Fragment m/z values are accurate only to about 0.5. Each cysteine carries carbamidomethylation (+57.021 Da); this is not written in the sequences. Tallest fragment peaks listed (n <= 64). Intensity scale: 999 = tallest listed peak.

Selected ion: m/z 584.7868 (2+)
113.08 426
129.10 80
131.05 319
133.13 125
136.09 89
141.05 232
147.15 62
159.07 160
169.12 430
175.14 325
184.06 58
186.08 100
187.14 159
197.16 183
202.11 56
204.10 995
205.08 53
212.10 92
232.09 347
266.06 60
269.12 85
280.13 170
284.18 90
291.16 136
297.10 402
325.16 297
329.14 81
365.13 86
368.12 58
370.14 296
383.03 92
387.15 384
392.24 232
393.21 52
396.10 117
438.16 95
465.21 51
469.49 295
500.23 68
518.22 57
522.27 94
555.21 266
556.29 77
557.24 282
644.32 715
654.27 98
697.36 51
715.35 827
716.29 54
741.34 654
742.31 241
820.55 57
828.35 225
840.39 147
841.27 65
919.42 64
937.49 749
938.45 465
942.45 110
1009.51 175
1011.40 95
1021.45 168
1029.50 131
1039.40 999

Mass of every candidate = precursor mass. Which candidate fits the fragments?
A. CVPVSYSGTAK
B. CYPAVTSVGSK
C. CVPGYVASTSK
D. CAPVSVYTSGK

Choice D (CAPVSVYTSGK).

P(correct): 0.99
Annotated peaks: 147.15 (y1); 291.16 (y3); 392.24 (y4); 555.21 (y5); 654.27 (y6); 741.34 (y7); 840.39 (y8); 937.49 (y9); 469.49 (y9++); 232.09 (b2); 329.14 (b3); 129.10 (y1-H2O); 186.08 (y2-H2O); 187.14 (y2-NH3); 269.12 (y5-H2O++); 919.42 (y9-H2O); 133.13 (a1); 204.10 (y2 or a2); 136.09 (imm Y); 393.21 (y4 M+1); 556.29 (y5 M+1); 742.31 (y7 M+1); 841.27 (y8 M+1); 938.45 (y9 M+1)